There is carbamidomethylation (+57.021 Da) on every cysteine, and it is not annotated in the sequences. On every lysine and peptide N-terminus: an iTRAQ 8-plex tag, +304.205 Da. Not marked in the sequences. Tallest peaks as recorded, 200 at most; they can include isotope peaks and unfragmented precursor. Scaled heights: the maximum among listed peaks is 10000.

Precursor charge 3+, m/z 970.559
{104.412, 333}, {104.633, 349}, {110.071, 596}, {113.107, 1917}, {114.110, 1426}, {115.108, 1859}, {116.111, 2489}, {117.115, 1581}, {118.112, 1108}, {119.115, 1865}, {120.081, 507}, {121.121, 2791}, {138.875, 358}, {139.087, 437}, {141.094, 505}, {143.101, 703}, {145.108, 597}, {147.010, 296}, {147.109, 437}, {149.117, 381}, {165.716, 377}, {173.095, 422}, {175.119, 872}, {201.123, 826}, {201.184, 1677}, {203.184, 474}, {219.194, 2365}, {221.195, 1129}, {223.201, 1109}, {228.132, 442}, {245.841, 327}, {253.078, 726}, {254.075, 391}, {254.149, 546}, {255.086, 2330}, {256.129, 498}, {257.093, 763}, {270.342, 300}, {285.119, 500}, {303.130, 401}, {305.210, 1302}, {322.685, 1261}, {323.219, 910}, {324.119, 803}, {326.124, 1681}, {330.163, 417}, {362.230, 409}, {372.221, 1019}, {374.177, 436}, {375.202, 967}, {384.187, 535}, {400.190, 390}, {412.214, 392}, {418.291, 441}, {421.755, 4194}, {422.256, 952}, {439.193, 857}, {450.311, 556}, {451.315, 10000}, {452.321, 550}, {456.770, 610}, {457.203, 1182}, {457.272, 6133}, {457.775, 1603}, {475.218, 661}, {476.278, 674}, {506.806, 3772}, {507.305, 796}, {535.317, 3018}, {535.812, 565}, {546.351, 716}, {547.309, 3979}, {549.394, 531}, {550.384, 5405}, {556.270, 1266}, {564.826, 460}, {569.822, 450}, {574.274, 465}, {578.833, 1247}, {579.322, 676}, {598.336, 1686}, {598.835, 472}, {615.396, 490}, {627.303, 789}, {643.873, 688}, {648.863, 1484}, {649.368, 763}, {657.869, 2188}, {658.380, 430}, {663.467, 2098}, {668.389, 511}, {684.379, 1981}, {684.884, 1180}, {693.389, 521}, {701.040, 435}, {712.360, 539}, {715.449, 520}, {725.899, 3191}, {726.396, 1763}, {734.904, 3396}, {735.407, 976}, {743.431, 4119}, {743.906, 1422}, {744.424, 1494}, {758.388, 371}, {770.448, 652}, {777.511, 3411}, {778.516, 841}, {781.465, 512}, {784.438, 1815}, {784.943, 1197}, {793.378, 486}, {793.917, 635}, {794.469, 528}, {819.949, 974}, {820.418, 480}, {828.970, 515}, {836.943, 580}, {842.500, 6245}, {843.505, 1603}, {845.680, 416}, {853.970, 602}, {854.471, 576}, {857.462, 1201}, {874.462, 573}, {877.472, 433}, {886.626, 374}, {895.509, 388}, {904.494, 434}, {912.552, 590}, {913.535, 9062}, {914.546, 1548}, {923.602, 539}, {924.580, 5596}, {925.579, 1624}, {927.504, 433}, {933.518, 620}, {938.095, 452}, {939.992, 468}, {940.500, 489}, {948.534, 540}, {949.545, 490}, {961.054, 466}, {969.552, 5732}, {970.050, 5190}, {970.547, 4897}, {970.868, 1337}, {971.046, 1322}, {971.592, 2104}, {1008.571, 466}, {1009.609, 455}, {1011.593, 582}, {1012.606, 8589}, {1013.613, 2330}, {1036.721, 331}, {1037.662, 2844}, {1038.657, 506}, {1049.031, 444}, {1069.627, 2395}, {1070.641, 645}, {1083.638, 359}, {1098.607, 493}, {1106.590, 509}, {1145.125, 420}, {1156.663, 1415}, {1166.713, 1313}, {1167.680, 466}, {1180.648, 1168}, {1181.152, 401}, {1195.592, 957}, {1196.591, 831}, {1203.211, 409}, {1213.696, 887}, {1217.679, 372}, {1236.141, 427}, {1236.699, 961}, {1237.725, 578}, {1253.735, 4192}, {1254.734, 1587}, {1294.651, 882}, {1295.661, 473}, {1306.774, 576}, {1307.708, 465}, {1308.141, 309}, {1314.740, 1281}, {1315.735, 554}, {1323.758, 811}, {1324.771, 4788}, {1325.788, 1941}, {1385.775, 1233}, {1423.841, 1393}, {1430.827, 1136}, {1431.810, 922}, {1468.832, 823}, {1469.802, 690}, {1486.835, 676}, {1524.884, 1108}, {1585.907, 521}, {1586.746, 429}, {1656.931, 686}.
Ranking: {"GNAPVVAVGSGTATVASEIFNLVK": "high, 99%"}
PTMs: only the fixed ones; Chemical formula: C116[13C]14H217N33[15N]2O39; Calculated monoisotopic mass: 2908.6483 Da; Matched intensity: 47%; Bonds covered: 22 of 23; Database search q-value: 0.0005; Source protein: Amino acid transporter transmembrane domain-containing protein (PTTT1_LOCUS34704, A0A8J9SAN2); Location: 88-111; Residues the ladder does not order: P4-V5
Fragment matches:
113.107 → reporter
114.110 → reporter
115.108 → reporter
116.111 → reporter
117.115 → reporter
118.112 → reporter
119.115 → reporter
121.121 → reporter
201.123 → int. TV
228.132 → int. NL
303.130 → int. GSGT
305.210 → intact tag
330.163 → int. SEI
362.230 → b(1)
375.202 → int. IFN
451.315 → y(1)
452.321 → y(1) iso1
476.278 → b(2)
547.309 → b(3)
550.384 → y(2)
663.467 → y(3)
743.431 → b(5)
777.511 → y(4)
778.516 → y(4) iso1
842.500 → b(6)
843.505 → b(6) iso1
913.535 → b(7)
914.546 → b(7) iso1
924.580 → y(5)
925.579 → y(5) iso1
970.547 → parent(3+)
1012.606 → b(8)
1013.613 → b(8) iso1
1037.662 → y(6)
1038.657 → y(6) iso1
1069.627 → b(9)
1156.663 → b(10)
1166.713 → y(7)
1213.696 → b(11)
1217.679 → y(22)(2+)
1236.699 → y(8)-NH3
1253.735 → y(8)
1254.734 → y(8) iso1
1306.774 → y(9)-H2O
1314.740 → b(12)
1315.735 → b(12) iso1
1324.771 → y(9)
1385.775 → b(13)
1423.841 → y(10)
1469.802 → b(14)-NH3
1486.835 → b(14)
1524.884 → y(11)
1585.907 → b(15)
1656.931 → b(16)

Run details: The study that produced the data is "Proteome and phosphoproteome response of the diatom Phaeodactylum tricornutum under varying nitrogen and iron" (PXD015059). Material from Phaeodactylum tricornutum was analysed. Conditions of this sample: material: cells. Digestion was done with trypsin. Data were collected on LTQ Orbitrap Velos.